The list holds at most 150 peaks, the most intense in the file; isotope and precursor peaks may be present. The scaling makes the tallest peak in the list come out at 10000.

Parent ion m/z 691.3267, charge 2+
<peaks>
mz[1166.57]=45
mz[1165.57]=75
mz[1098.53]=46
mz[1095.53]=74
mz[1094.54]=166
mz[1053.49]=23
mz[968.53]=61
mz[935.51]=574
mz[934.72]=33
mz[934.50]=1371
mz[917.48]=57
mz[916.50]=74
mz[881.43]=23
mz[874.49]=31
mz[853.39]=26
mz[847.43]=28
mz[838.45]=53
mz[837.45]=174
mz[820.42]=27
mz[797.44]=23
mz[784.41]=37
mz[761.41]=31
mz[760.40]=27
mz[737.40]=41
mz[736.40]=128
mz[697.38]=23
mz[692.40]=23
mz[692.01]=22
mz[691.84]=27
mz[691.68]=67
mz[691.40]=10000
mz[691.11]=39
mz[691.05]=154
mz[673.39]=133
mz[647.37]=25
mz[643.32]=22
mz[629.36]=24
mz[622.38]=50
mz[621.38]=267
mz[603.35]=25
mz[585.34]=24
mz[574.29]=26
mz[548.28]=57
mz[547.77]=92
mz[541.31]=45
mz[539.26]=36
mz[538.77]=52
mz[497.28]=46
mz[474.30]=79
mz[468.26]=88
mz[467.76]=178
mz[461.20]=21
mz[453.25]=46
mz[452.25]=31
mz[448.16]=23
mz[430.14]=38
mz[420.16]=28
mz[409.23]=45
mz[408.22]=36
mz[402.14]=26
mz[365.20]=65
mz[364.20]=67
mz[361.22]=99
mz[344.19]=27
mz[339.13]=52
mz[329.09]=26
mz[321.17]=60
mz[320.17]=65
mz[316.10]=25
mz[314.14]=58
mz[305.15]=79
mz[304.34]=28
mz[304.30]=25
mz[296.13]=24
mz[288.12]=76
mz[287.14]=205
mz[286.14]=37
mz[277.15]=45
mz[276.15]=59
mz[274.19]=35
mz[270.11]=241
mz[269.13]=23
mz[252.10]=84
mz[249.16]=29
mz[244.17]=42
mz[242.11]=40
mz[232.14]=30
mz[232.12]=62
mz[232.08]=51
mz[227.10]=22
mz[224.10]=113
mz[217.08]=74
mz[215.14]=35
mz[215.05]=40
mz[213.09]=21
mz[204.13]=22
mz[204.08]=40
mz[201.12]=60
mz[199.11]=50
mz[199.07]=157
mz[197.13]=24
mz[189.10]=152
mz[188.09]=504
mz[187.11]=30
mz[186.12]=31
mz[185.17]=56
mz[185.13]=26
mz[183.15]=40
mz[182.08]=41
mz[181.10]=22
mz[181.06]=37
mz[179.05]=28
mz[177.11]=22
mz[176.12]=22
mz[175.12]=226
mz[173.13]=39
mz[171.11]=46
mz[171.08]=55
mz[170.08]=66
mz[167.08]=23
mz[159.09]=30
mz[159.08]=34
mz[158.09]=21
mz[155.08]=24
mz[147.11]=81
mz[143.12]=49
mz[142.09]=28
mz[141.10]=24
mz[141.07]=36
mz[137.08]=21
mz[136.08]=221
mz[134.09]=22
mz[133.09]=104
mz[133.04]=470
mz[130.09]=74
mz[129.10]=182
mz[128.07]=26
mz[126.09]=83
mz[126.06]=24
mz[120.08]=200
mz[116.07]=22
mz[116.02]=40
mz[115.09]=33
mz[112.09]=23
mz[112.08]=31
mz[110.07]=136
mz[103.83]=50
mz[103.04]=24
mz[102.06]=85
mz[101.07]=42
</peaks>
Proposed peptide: ESAC(cam)PTDFLSVR
Assignment confidence: 0.99
Error: +3.2 ppm; Explained intensity: 29%; Bond coverage: 10 of 11; Protein's organism: Zea mays; Termini: one end was not made by the enzyme; Stretches of unproven order: E1-S2
Peak labels: 934.50 y8, 935.51 y8 isotope, 133.04 imm. C(cam), 621.38 y5, 270.11 b3-H2O, 175.12 y1, 120.08 imm. F, 467.76 y8++, 837.45 y7, 1094.54 y9, 199.07 b2-H2O, 736.40 y6, 361.22 y3, 547.77 y9++, 468.26 y8++ isotope, 102.06 a1, 474.30 y4, 288.12 b3, 1165.57 y10, 217.08 b2, 1095.53 y9 isotope, 916.50 y8-H2O, 201.12 int. LS, 314.14 int. PTD, 917.48 y8-NH3, 548.28 y9++ isotope, 838.45 y7 isotope, 538.77 y9-H2O++, 232.08 int. AC(cam), 199.11 int. PT, 622.38 y5 isotope, 171.11 int. PT-CO, 1166.57 y10 isotope, 737.40 y6 isotope, 204.08 int. AC(cam)-CO, 173.13 int. LS-CO, 430.14 b4-H2O, 141.07 int. SA-H2O, 539.26 y9-NH3++, 274.19 y2, 159.08 int. SA, 187.11 int. SV, 420.16 a4, 344.19 y3-NH3, 820.42 y7-NH3, 574.29 y10-H2O++, 296.13 int. PTD-H2O, 448.16 b4, 112.09 imm. R-NH3, 176.12 y1 isotope, 181.10 int. PT-H2O, 158.09 y1-NH3, 461.20 int. PTDF

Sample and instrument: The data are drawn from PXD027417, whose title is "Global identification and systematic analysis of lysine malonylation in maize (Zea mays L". Source species: Zea mays. Proteins were subjected to digestion with trypsin. The instrument in this experiment was Q Exactive Plus; ions were fragmented by HCD.